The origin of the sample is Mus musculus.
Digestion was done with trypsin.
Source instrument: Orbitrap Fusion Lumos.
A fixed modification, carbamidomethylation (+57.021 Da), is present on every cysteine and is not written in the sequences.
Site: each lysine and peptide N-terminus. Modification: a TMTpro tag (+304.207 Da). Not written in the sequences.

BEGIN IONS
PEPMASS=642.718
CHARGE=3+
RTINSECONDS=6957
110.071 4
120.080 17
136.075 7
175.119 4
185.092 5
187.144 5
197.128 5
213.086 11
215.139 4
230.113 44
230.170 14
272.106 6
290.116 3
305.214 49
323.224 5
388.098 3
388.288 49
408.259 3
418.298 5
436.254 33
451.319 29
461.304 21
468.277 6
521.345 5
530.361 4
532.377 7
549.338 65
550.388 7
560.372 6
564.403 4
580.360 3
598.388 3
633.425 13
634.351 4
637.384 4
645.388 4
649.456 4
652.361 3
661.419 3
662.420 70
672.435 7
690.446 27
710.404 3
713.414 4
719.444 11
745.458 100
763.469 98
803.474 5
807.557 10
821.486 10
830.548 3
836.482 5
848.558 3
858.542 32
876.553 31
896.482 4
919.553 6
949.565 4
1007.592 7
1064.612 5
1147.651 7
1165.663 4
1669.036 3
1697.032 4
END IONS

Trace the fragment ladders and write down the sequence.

Neutral mass 1925.132 Da (precursor m/z 642.718, 3+).

b series, read from the N-terminus, beginning at a proton (1.007):
b1 436.254: +435.247 = M with the terminal +304.21
b2 549.338: +113.084 = L/I
b3 662.420: +113.082 = L/I
b4 763.469: +101.049 = T
b5 876.553: +113.084 = L/I
b6 1007.592: +131.039 = M
b7 1064.612: +57.020 = G
b8 1165.663: +101.051 = T
b10 1697.032: +531.369 = possibly K(+304.21) + V (order not shown)
The gap from the last b ion to the whole peptide (MH+, less water) is 211.10, which corresponds to possibly N + P (order not shown)

Sequence with mass gaps: MLLTLMGT[531.369 Da][211.10 Da]. Read L as L or I.

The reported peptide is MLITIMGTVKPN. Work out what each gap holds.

531.369 = VK[TMTpro] (calculated 531.371)
211.10 = PN (calculated 211.096)
Calculated mass 1925.134 Da; observed 1925.132 Da.

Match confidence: 99%
Peak annotations: internal-IT-CO at 187.144; internal-IT-H2O at 197.128; y(2)-NH3 at 213.086; internal-IT at 215.139; y(2) at 230.113; internal-MGT-H2O at 272.106; internal-MGT at 290.116; whole tag at 305.214; a(1) at 408.259; b(1) at 436.254; a(2) at 521.345; internal-KP at 530.361; internal-VK at 532.377; b(2) at 549.338; internal-TVK at 633.425; y(3)-NH3 at 645.388; b(3) at 662.420; internal-GTVK at 690.446; b(4)-H2O at 745.458; b(4) at 763.469; a(5) at 848.558; b(5)-H2O at 858.542; b(5) at 876.553; y(6) at 919.553; b(6) at 1007.592; b(7) at 1064.612; b(8)-H2O at 1147.651; b(8) at 1165.663; a(10) at 1669.036; b(10) at 1697.032